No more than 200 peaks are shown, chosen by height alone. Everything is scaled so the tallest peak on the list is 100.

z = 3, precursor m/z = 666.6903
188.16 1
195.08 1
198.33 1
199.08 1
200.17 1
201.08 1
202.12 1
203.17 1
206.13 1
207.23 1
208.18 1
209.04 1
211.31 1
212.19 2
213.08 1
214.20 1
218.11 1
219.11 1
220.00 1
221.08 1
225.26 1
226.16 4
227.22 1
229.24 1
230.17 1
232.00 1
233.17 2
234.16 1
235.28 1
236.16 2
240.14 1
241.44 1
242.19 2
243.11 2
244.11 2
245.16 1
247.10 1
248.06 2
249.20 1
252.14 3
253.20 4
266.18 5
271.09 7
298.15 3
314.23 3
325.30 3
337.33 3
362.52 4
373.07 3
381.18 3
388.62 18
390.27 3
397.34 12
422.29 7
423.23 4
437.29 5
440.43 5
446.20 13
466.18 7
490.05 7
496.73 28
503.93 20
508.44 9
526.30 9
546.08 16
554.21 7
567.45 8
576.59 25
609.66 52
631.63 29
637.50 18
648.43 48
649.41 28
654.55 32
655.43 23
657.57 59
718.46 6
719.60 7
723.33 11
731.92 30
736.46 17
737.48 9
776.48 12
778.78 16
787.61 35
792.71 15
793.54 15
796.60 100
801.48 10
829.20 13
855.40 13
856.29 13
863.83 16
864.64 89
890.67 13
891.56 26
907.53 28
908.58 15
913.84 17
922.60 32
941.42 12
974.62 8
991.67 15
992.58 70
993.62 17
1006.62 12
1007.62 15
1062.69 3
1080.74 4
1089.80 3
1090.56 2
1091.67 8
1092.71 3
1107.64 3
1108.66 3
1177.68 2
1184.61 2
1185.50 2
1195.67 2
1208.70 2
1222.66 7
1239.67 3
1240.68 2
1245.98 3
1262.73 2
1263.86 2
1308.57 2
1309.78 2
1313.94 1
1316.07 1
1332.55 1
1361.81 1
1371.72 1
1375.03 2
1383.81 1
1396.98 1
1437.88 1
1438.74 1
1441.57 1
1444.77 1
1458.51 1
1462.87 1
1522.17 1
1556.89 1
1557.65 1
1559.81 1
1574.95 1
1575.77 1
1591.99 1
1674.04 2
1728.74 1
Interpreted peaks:
  212.19 y3(2+) +IYK
  1108.66 y9
  1222.66 y10 +N
  252.14 b4(2+)
  776.48 b7 +SVS
  388.62 b7(2+)
  446.20 b8(2+) +N
  609.66 b11(2+) +SLK
  526.30 b14(3+) +LDE
  891.56 y7-NH3
  1091.67 y9-NH3
  796.60 y14-H2O(2+)
  657.57 b12-H2O(2+)
  546.08 b10(2+) or y9-H2O(2+)
  890.67 b8 or y7-H2O
  1092.71 y9-NH3+i
Match: KLM(ox)NSVSNSLKLDEIYK
Match confidence: 0.90
Calculated monoisotopic mass: 1997.0503 Da; Matched intensity: 25%; Measured neutral mass: 1997.049 Da; Order not shown by the fragments: K1-N4, S5-S7, S9-K11, L12-E14, I15-K17

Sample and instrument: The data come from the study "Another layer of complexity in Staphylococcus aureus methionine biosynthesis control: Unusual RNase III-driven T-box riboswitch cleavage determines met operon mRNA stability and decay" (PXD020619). The origin of the sample is Staphylococcus aureus subsp. aureus str. Newman. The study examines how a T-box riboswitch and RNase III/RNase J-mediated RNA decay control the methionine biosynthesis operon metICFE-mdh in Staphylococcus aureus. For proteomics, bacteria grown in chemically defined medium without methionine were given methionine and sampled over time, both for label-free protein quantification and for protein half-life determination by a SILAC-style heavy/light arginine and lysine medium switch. Experimental condition: strain: Newman; material: cells; medium: chemically defined medium without methionine; treatment: methionine addition after methionine deprivation; dose: 10 mM methionine. The peptides come from proteins digested with trypsin. The fragment scans are low resolution (about ±0.5 m/z).